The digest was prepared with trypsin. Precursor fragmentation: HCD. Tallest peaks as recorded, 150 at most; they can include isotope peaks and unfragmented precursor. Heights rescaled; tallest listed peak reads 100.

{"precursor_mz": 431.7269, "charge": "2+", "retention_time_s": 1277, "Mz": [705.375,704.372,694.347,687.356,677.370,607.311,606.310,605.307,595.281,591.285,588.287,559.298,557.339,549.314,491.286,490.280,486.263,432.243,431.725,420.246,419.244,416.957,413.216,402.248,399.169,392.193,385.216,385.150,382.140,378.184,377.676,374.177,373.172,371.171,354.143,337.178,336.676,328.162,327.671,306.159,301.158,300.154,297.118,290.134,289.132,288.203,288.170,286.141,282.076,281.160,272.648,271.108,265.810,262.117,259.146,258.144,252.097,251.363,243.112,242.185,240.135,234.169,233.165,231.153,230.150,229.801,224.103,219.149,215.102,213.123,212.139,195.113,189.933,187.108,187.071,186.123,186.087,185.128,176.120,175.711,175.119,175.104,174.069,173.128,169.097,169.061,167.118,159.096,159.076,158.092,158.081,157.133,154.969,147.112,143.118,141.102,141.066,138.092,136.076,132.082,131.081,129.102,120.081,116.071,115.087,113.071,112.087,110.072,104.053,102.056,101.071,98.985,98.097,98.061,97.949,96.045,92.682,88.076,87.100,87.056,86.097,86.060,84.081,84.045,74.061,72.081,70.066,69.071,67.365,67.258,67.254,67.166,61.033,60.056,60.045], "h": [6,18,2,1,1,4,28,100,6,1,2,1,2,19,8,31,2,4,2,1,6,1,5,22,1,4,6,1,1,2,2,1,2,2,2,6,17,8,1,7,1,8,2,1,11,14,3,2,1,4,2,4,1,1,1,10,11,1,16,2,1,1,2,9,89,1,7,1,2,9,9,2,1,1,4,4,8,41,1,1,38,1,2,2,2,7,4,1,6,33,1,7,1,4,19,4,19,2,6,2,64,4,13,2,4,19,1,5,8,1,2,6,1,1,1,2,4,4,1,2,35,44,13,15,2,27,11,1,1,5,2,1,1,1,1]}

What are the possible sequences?
1) (cam)-TVDALMR, probable

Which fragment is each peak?
y1 at 175.12, y2 at 306.16, y3 at 419.24, y4 at 490.28, y5 at 605.31, y6 at 704.37, b1 at 159.08, b2 at 258.14, b3 at 373.17, y1-NH3 at 158.09, y2-NH3 at 289.13, b2-H2O at 240.14, a1 at 131.08, a2 at 230.15, parent²⁺ at 431.73, int. AL-CO at 157.13, int. AL at 185.13, int. DA at 187.07, int. VD-CO at 187.11, int. VD at 215.10, int. VDA at 286.14, int. DAL at 300.15, Imm-V at 72.08, Imm-T at 74.06, Imm-L/I at 86.10, Imm-M at 104.05, Imm-R-NH3 at 112.09, Imm-L/I+i at 87.10, y1-NH3+i at 159.10, y1+i at 176.12, a2+i at 231.15, b2+i at 259.15, y2-NH3+i at 290.13, int. DAL+i at 301.16, y3+i at 420.25, y4+i at 491.29, y5+i at 606.31, y5+2i at 607.31, y6+i at 705.38